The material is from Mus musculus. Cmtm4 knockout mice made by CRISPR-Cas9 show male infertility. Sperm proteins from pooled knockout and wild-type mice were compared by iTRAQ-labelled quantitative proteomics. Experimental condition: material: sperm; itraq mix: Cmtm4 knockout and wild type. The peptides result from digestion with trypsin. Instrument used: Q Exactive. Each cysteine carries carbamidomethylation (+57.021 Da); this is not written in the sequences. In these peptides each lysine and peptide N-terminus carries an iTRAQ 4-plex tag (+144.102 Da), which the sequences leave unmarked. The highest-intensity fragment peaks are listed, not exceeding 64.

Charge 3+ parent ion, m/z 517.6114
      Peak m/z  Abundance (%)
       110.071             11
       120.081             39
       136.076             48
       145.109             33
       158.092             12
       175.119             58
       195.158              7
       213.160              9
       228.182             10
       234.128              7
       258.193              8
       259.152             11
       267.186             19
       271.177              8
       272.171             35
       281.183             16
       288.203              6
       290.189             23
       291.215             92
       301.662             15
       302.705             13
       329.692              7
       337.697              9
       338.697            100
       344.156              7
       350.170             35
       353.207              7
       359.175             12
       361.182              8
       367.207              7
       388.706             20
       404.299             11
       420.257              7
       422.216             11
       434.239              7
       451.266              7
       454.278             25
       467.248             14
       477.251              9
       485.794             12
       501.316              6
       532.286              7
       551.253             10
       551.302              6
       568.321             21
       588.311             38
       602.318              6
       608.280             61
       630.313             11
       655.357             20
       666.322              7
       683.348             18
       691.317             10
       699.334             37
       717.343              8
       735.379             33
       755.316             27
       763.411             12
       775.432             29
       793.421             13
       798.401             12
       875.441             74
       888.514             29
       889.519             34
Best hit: KGSN[Deamidated]GYGFYLR (99%)
PTMs: deamidation on N4; Molecular formula: C66[13C]6H107N17[15N]2O19; Explained intensity: 34%; Cleavages seen: 8 of 10; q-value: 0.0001; Protein match: Na(+)/H(+) exchange regulatory cofactor NHE-RF3 (Pdzk1, Q9JIL4); Residues: 248-258; Taxon: Mus musculus; Measured neutral mass: 1549.812 Da; Order not fixed by the main ion series: K1-S3
Peak labels: 120.081 [imm. F], 136.076 [imm. Y], 145.109 [intact tag], 158.092 [y1-17], 175.119 [y1], 271.177 [y2-17], 281.183 [b3^2], 288.203 [y2], 329.692 [b4-18^2], 338.697 [b4^2], 367.207 [b5^2], 434.239 [y3-17], 451.266 [y3], 477.251 [b7^2], 655.357 [y5], 875.441 [y7]